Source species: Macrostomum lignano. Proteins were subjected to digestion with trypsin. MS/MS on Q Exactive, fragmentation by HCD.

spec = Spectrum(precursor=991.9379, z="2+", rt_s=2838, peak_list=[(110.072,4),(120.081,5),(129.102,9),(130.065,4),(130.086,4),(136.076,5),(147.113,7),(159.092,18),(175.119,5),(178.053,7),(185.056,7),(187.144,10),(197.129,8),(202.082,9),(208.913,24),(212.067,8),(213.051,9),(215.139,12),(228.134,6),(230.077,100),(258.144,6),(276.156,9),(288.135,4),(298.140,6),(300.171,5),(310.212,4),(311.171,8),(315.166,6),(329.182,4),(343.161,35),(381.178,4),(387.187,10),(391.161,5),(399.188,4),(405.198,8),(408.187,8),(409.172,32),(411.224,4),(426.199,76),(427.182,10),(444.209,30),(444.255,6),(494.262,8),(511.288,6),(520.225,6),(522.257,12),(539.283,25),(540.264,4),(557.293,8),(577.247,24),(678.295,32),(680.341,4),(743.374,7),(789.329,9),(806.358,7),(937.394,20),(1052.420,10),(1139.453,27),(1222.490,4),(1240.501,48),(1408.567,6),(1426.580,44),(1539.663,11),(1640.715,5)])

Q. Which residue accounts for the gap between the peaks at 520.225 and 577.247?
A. The gap equals 57.022 and corresponds to glycine (G), which has a residue mass of 57.021.

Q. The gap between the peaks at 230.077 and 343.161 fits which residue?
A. For a gap of 113.084, the match is leucine or isoleucine (L/I), with residue mass 113.084.

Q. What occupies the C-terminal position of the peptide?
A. Lysine [K].

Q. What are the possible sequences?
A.
1. DNLTLWTSDMQTGDEEK (prob. 99%)

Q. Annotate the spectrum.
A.
y1 147.113
y2 276.156
y3 405.198
y4 520.225
y5 577.247
y6 678.295
y7 806.358
y8 937.394
y9 1052.420
y10 1139.453
y11 1240.501
y12 1426.580
y13 1539.663
y14 1640.715
b2 230.077
b3 343.161
b4 444.209
b5 557.293
b6 743.374
y1-H2O 129.102
y1-NH3 130.086
y2-H2O 258.144
y3-H2O 387.187
y7-NH3 789.329
y11-H2O 1222.490
y12-H2O 1408.567
b2-H2O 212.067
b2-NH3 213.051
b4-H2O 426.199
b4-NH3 427.182
b5-H2O 539.283
b5-NH3 540.264
a2 202.082
a3 315.166
int LT-CO 187.144
int LT-H2O 197.129
int LT 215.139
int NL 228.134
int WT 288.135
int LW 300.171
int NLT-H2O 311.171
int NLT 329.182
imm(W) 159.092